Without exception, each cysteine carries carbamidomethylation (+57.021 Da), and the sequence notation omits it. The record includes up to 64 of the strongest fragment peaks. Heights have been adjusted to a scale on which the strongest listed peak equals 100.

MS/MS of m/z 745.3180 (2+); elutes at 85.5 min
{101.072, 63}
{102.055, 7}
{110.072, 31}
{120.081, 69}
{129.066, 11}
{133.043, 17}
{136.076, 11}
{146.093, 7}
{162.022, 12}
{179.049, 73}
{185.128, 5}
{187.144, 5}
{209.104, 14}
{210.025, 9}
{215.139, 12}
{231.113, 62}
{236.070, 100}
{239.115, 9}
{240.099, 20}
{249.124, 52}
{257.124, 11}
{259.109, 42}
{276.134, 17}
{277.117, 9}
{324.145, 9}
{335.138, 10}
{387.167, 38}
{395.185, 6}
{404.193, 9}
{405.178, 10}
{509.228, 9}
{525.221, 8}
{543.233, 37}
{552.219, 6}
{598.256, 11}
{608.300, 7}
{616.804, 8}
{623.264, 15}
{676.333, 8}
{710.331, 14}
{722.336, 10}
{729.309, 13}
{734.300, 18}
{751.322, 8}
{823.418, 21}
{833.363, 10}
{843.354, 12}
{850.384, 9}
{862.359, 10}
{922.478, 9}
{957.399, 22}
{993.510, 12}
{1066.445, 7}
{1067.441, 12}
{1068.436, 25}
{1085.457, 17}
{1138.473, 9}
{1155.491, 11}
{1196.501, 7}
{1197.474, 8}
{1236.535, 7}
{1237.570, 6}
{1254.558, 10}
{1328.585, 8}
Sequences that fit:
- EFQQNNWHAVGC | near certain
Intensity explained: 68%; Backbone bonds with an ion: 9 of 11; Protein: Methionine adenosyltransferase 2 subunit beta (MAT2B, Q9NZL9); Position in protein: 47-58; Species: Homo sapiens; Measured neutral mass: 1488.621 Da; Order not shown by the fragments: E1-F2, H8-A9
Marked peaks: {"y1": 179.049, "y2": 236.070, "y3": 335.138, "y5": 543.233, "y6": 729.309, "y7": 843.354, "y8": 957.399, "y9": 1085.457, "b2": 277.117, "b3": 405.178, "b9": 1155.491, "b10": 1254.558, "y9-NH3": 1068.436, "y10-NH3": 1196.501, "b2-H2O": 259.109, "b3-H2O": 387.167, "b8-H2O": 1066.445, "b8-NH3": 1067.441, "b9-NH3": 1138.473, "b10-H2O": 1236.535, "a1": 102.055, "a2": 249.124, "internal HA": 209.104, "internal QQ": 257.124, "internal FQ": 276.134, "internal WH": 324.145, "internal WHA": 395.185, "internal FQQ": 404.193, "internal NWHA": 509.228, "immonium Q": 101.072, "immonium H": 110.072, "immonium F": 120.081, "immonium C(cam)": 133.043}

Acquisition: Organism of origin: Homo sapiens. The sample: material: cultured cells; method: SILAC triplex (light, medium, heavy), Q Exactive HCD DDA; mixed cell types: embryonic stem cells, embryonic stem cell-derived MSC, bone marrow-derived MSC; extract: cytosolic protein fraction; fraction: 4. Peptide fragmentation: HCD.